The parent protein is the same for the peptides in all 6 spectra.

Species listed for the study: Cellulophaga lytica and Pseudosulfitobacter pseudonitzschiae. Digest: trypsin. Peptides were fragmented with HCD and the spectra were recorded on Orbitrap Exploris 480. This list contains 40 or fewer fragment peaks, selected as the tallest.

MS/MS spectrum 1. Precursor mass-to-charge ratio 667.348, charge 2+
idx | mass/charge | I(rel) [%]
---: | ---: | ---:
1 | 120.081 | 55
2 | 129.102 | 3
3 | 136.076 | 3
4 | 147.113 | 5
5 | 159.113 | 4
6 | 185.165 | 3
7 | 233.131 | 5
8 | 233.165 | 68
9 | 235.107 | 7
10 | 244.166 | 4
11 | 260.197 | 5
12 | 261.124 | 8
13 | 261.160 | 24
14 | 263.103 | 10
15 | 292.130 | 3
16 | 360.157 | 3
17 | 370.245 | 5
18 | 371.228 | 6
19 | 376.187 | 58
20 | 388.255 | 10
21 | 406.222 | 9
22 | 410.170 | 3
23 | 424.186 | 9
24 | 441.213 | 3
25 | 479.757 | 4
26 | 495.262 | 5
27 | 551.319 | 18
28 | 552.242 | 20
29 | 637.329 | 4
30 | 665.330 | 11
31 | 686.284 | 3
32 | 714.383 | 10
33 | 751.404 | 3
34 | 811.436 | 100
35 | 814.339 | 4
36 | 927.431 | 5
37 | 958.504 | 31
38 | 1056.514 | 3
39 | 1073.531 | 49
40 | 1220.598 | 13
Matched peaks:
- y_1, 147.113
- y_2, 260.197
- y_3, 388.255
- y_4, 551.319
- y_5, 714.383
- y_6, 811.436
- y_6 2+, 406.222
- y_7, 958.504
- y_7 2+, 479.757
- y_8, 1073.531
- y_9, 1220.598
- b_2, 261.160
- b_3, 376.187
- y_1-H2O, 129.102
- y_3-H2O, 370.245
- y_3-NH3, 371.228
- y_8-NH3, 1056.514
- a_2, 233.165
- int(PY-CO), 233.131
- int(FD-CO), 235.107
- int(PY), 261.124
- int(FD), 263.103
- int(YQ), 292.130
- int(DFP), 360.157
- int(FDF), 410.170
- int(PYY), 424.186
- int(PYYQ), 552.242
- int(PYYQL), 665.330
- F immonium, 120.081
- Y immonium, 136.076
Candidates, best first:
#1 LFDFPYYQLK (very strong)

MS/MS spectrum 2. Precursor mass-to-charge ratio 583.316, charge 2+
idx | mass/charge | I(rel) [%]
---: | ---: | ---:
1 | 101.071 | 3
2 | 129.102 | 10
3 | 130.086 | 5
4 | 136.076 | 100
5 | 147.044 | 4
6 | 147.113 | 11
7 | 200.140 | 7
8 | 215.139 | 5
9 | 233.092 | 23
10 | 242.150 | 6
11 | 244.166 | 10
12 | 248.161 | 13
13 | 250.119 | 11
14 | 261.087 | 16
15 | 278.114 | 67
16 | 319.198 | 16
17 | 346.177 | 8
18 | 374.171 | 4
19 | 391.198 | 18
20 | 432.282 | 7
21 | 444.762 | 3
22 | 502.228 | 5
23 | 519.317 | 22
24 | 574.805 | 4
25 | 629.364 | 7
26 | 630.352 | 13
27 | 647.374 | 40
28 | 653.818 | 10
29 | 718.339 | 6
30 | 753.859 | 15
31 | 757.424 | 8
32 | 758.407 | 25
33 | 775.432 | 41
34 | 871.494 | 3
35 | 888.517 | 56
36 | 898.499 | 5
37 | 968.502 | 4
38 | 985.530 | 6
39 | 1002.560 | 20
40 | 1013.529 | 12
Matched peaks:
- y_1, 147.113
- y_2, 248.161
- y_3, 319.198
- y_4, 432.282
- y_5, 519.317
- y_6, 647.374
- y_7, 775.432
- y_8, 888.517
- y_8 2+, 444.762
- y_9, 1002.560
- b_2, 278.114
- b_3, 391.198
- y_1-H2O, 129.102
- y_1-NH3, 130.086
- y_6-H2O, 629.364
- y_6-NH3, 630.352
- y_7-H2O, 757.424
- y_7-NH3, 758.407
- y_8-NH3, 871.494
- y_9-NH3, 985.530
- b_2-NH3, 261.087
- b_3-NH3, 374.171
- b_4-NH3, 502.228
- a_2, 250.119
- p-NH3 2+, 574.805
- int(LQ), 242.150
- Q immonium, 101.071
- Y immonium, 136.076
Candidates, best first:
#1 YNLQQSLATK (very strong)

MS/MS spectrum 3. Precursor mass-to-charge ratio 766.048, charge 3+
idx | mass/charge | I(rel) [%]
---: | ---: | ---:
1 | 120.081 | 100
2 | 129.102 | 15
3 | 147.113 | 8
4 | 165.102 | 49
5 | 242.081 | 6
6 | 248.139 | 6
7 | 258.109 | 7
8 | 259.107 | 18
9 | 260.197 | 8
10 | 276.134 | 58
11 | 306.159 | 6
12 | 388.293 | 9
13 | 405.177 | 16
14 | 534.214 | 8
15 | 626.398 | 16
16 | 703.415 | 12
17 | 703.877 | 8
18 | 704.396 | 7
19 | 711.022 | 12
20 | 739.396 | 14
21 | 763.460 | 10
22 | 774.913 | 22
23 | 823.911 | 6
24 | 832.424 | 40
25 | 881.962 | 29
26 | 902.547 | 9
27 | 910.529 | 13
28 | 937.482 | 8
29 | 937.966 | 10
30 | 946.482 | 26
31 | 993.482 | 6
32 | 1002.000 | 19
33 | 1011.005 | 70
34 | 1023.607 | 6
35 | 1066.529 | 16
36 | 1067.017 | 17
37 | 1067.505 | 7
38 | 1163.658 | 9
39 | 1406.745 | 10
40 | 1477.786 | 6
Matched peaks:
- y_1, 147.113
- y_2, 260.197
- y_3, 388.293
- y_5, 703.415
- y_7, 902.547
- y_9, 1163.658
- y_11, 1406.745
- y_11 2+, 703.877
- y_12, 1477.786
- y_12 2+, 739.396
- y_13 2+, 774.913
- y_14 2+, 832.424
- y_15 2+, 881.962
- y_16 2+, 946.482
- y_17 2+, 1011.005
- b_2, 276.134
- b_3, 405.177
- y_1-H2O, 129.102
- y_14-NH3 2+, 823.911
- y_16-H2O 2+, 937.482
- y_16-NH3 2+, 937.966
- y_17-H2O 2+, 1002.000
- b_2-NH3, 259.107
- a_2, 248.139
- int(QE), 258.109
- F immonium, 120.081
Candidates, best first:
#1 FQEEVDAANENFAKWEKIK (very strong)
Further peaks fit a co-eluting peptide: SGEAYIFHPIAVAR (2+), giving y_6 626.398, y_7 763.460, y_8 910.529, y_9 1023.607

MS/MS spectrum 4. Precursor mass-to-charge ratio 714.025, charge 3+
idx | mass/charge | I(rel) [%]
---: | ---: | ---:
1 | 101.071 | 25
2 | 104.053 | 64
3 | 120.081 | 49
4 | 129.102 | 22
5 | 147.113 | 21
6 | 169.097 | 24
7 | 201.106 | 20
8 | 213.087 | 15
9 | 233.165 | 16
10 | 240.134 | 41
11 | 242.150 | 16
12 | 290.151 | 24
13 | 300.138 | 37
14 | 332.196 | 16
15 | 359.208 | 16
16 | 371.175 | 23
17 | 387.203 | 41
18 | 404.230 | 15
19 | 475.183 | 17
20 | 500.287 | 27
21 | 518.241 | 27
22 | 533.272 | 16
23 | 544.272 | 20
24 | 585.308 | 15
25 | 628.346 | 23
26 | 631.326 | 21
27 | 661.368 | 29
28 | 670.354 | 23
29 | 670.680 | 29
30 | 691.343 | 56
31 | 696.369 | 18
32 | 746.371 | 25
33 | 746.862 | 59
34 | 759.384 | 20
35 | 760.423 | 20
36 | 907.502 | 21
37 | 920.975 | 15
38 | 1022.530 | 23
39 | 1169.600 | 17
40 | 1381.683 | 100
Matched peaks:
- y_1, 147.113
- y_3, 404.230
- y_4, 533.272
- y_5, 661.368
- y_7, 907.502
- y_8, 1022.530
- y_9, 1169.600
- y_9 2+, 585.308
- y_11, 1381.683
- y_11 2+, 691.343
- y_15 2+, 920.975
- b_3, 300.138
- b_4, 371.175
- b_5, 518.241
- b_6, 631.326
- b_7, 759.384
- y_1-H2O, 129.102
- y_3-NH3, 387.203
- y_12-H2O 2+, 746.371
- y_12-NH3 2+, 746.862
- a_2, 201.106
- int(PA), 169.097
- int(PD), 213.087
- int(PAA), 240.134
- int(IQ), 242.150
- int(AAF), 290.151
- int(AFI), 332.196
- int(PDFD), 475.183
- int(PAAFI), 500.287
- int(PAAFIQ), 628.346
- Q immonium, 101.071
- M immonium, 104.053
- F immonium, 120.081
Candidates, best first:
#1 MPAAFIQPDFDFVKEWAK (very strong)

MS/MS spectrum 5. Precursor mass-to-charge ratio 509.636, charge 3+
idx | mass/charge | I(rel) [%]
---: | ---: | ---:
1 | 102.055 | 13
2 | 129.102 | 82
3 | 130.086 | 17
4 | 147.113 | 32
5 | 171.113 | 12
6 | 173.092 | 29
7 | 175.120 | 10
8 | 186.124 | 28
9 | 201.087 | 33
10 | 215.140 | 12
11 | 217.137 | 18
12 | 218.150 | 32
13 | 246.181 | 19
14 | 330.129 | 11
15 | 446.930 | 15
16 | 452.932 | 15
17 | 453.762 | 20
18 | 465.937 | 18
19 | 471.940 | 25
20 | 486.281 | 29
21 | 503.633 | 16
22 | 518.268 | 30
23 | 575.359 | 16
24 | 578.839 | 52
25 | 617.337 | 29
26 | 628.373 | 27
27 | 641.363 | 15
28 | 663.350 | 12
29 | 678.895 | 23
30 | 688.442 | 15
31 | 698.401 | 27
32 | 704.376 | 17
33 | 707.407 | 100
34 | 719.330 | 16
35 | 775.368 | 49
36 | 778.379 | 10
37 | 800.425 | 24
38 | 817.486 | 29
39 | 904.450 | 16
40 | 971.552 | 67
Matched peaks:
- y_1, 147.113
- y_2, 246.181
- y_8, 971.552
- y_8 2+, 486.281
- y_10 2+, 578.839
- y_11 2+, 628.373
- y_12 2+, 678.895
- y_12 3+, 452.932
- y_13 2+, 707.407
- y_13 3+, 471.940
- b_2, 171.113
- b_12 2+, 641.363
- y_1-H2O, 129.102
- y_1-NH3, 130.086
- y_13-H2O 2+, 698.401
- p-H2O 3+, 503.633
- int(GK), 186.124
- E immonium, 102.055
Candidates, best first:
#1 IGTVGKPLERTEVK (very strong)

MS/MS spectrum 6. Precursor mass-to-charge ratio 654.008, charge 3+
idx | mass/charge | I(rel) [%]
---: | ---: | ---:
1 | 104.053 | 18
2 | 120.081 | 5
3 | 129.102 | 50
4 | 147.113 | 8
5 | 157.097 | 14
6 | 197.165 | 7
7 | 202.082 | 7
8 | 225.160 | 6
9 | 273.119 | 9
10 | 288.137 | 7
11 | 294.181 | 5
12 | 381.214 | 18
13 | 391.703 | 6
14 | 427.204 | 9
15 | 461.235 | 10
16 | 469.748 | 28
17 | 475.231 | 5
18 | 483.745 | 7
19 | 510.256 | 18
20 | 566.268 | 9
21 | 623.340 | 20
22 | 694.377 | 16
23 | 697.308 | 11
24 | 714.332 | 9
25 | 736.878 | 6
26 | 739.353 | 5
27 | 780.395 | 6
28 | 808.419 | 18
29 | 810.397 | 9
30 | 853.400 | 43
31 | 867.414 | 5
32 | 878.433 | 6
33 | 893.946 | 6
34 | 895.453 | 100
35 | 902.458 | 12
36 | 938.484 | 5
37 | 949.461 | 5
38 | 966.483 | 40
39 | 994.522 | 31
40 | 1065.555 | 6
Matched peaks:
- y_1, 147.113
- y_2, 294.181
- y_3, 381.214
- y_4, 510.256
- y_5, 623.340
- y_6, 694.377
- y_7, 808.419
- y_8, 895.453
- y_9, 994.522
- y_13 2+, 736.878
- y_14 2+, 780.395
- y_16 2+, 902.458
- b_2, 157.097
- b_3, 288.137
- b_7, 739.353
- b_8, 853.400
- b_8 2+, 427.204
- b_9, 966.483
- b_9 2+, 483.745
- b_10, 1065.555
- y_8-NH3, 878.433
- y_16-NH3 2+, 893.946
- b_9-NH3, 949.461
- b_9-NH3 2+, 475.231
- a_2, 129.102
- a_9, 938.484
- int(SN), 202.082
- int(SNA), 273.119
- M immonium, 104.053
- F immonium, 120.081
Candidates, best first:
#1 GVMLSHNNLVSNALESFK (very strong)

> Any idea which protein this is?
Long-chain-fatty-acid--CoA ligase (Celly_2547, F0RIM0, Cellulophaga lytica).

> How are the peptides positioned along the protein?
LFDFPYYQLK (7-16), YNLQQSLATK (18-27), GVMLSHNNLVSNALESFK (190-207), IGTVGKPLERTEVK (385-398), MPAAFIQPDFDFVKEWAK (491-508), FQEEVDAANENFAKWEKIK (530-548).

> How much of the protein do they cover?
Of the 589 residues in the protein, the peptides cover 89, or 15%.